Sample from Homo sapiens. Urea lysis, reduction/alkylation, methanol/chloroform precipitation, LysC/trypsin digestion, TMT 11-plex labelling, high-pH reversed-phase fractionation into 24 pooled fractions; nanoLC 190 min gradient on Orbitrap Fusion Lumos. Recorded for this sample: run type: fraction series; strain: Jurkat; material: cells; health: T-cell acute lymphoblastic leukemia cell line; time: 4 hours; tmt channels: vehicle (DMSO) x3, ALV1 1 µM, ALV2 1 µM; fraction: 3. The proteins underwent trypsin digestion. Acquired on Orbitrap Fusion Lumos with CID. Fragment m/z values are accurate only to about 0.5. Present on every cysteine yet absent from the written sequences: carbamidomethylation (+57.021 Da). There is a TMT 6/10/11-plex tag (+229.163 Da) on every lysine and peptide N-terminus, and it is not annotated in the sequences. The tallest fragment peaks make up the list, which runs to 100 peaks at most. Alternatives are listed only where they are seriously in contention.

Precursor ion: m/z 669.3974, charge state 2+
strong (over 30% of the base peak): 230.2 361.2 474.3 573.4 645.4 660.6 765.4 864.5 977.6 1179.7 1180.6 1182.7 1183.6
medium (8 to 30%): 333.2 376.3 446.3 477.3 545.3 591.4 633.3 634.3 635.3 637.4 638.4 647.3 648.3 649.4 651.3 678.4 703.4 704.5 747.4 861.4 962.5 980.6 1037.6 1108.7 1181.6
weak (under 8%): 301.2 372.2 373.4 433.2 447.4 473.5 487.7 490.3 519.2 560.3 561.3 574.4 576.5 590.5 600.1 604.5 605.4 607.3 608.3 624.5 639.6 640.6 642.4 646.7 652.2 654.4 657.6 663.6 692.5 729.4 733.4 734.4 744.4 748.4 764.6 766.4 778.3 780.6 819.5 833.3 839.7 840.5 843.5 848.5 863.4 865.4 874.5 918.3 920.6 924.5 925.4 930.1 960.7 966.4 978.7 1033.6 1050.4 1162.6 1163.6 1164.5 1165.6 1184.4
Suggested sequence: MLVSSNTK
P(correct): 0.99
Other possibilities: -
PTMs: only the fixed ones
Calculated mass: 1336.7790 Da
Precursor mass error: +0.9 ppm
Bonds covered: 7 of 7
Protein match: KAT8 regulatory NSL complex subunit 3 (KANSL3, Q9P2N6)
Residues: 229-236
Precursor neutral mass: 1336.780 Da
Order not fixed by the main ion series: none
Assigned peaks: [(333.2, "a1"), (361.2, "b1"), (376.3, "y1"), (446.3, "a2"), (474.3, "b2"), (477.3, "y2"), (545.3, "a3"), (573.4, "b3"), (591.4, "y3"), (642.4, "b4-H2O"), (660.6, "prec-H2O++"), (678.4, "y4"), (729.4, "b5-H2O"), (747.4, "b5"), (765.4, "y5"), (766.4, "y5 13C"), (843.5, "b6-H2O"), (861.4, "b6"), (864.5, "y6"), (865.4, "y6 13C"), (962.5, "b7"), (977.6, "y7"), (978.7, "y7 13C")]